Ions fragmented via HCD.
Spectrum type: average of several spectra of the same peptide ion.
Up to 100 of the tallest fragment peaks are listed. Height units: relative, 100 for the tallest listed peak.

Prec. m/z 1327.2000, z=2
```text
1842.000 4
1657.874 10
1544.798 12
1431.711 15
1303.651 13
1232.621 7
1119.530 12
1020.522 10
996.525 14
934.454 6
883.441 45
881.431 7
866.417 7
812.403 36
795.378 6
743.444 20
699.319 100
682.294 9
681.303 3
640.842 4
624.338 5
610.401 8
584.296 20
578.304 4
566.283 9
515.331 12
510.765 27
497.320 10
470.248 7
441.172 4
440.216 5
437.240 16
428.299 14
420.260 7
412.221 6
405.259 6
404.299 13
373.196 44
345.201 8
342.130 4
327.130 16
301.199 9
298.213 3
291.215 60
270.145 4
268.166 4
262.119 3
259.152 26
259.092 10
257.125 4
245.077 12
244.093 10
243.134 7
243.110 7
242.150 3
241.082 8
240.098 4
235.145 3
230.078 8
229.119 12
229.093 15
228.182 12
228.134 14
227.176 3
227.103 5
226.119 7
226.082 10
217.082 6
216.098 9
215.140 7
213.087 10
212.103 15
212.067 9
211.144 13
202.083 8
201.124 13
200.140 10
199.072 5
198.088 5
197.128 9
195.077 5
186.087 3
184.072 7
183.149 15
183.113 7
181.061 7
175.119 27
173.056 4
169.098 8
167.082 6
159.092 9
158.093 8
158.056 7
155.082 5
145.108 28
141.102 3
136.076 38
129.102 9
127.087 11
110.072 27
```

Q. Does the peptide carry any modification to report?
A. Yes, an iTRAQ 4-plex tag on the N-terminus.

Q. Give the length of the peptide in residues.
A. The peptide is 22 residues long.

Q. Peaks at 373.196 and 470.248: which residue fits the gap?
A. Taking the difference yields 97.052, in agreement with proline (P), residue mass 97.053.

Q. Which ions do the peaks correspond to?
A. 699.319 = b5, 883.441 = b7, 373.196 = b2, 812.403 = b6, 145.108 = cleaved tag, 175.119 = y1, 259.152 = b1, 584.296 = b4, 327.130 = int(PND), 1431.711 = y12, 996.525 = b8, 1303.651 = y11, 1119.530 = y9, 1544.798 = y13, 1657.874 = y14, 682.294 = b5-NH3, 566.283 = b4-H2O, 345.201 = a2, 158.093 = y1-NH3, 470.248 = b3, 866.417 = b7-NH3, 1232.621 = y10, 934.454 = y7, 795.378 = b6-NH3, 440.216 = int(PNDI), 624.338 = int(PNDIAI), 1842.000 = y16, 441.172 = int(NPND), 578.304 = y4, 298.213 = int(IAI), 681.303 = b5-H2O

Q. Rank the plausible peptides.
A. (+144.10)-NNPNDIAILIQAINANNQQQFR
Estimated confidence: 0.99

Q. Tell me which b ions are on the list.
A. b1, b2, b3, b4, b5, b6, b7 and b8.

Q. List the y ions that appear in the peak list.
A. y1, y4, y7, y9, y10, y11, y12, y13, y14 and y16.

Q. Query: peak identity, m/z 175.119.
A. It is y1 at m/z 175.119: the last residue (R), charge 1+.